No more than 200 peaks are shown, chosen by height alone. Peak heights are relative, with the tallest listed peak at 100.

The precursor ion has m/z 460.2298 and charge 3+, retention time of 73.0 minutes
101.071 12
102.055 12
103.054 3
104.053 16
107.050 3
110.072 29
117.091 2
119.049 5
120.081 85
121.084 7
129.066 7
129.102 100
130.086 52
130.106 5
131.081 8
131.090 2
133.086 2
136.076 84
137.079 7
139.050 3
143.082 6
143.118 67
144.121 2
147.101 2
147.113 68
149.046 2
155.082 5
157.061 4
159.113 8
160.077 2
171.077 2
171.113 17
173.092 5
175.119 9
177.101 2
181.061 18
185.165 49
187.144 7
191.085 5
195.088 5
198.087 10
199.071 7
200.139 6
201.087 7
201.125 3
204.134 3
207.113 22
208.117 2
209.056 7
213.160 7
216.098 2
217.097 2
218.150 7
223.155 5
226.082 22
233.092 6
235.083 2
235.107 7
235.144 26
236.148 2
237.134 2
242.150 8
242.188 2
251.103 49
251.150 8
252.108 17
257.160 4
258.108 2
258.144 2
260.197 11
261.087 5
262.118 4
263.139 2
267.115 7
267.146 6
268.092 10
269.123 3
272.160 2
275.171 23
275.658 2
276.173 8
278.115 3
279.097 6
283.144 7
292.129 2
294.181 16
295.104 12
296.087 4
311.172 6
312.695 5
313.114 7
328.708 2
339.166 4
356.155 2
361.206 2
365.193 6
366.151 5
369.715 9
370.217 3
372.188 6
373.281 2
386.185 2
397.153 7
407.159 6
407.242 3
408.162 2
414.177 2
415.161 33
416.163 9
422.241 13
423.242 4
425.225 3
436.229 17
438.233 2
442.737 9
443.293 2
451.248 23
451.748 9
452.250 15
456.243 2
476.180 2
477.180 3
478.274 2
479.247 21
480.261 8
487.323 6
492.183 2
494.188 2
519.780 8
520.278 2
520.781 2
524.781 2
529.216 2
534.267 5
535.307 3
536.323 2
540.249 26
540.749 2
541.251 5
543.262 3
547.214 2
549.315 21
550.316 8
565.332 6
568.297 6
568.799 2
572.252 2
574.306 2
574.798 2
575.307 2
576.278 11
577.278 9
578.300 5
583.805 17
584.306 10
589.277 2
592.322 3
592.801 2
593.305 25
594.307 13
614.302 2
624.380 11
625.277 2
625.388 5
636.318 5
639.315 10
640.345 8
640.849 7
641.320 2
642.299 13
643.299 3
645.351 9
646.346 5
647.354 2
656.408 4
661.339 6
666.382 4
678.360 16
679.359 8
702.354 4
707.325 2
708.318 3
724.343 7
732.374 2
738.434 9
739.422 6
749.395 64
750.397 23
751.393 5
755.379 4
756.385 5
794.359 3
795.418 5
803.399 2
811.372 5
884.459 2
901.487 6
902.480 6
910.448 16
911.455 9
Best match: ENSFYNHNLIK (prob. 0.99)
Modifications: none | Molecular formula: C62H91N17O19 | Calculated mass: 1377.6677 Da | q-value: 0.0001
Peak identities:
a1: 102.055
imm(H): 110.072
imm(F): 120.081
imm(F) M+1: 121.084
y1-H2O: 129.102
y1-NH3: 130.086
y1-H2O M+1: 130.106
y1-NH3 M+1: 131.090
imm(Y): 136.076
imm(Y) M+1: 137.079
y1: 147.113
y3^2: 187.144
a2: 216.098
b2-H2O: 226.082
y2-H2O: 242.188
y2: 260.197
y5^2: 312.695
b3-H2O: 313.114
y6-NH3^2: 361.206
internal HNL: 365.193
internal NHN: 366.151
y6^2: 369.715
y6^2 M+1: 370.217
y3: 373.281
y7-NH3^2: 442.737
y7^2: 451.248
y7^2 M+1: 451.748
internal HNLI: 478.274
y4: 487.323
y8^2: 524.781
internal YNHN: 529.216
y9^2: 568.297
y9^2 M+1: 568.799
y5: 624.380
y5 M+1: 625.388
y7-NH3: 884.459
y7: 901.487
Probable second peptide in the scan: DYQSASMNGFGAK, charge 3, m/z 459.20; its peaks: y2 218.150, y3 275.171, b2 279.097, b3 407.159, y4 422.241, b4 494.188, y6 593.305, y7 724.343, y8 811.372

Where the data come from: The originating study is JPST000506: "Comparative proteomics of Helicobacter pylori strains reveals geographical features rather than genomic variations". enzyme=trypsin.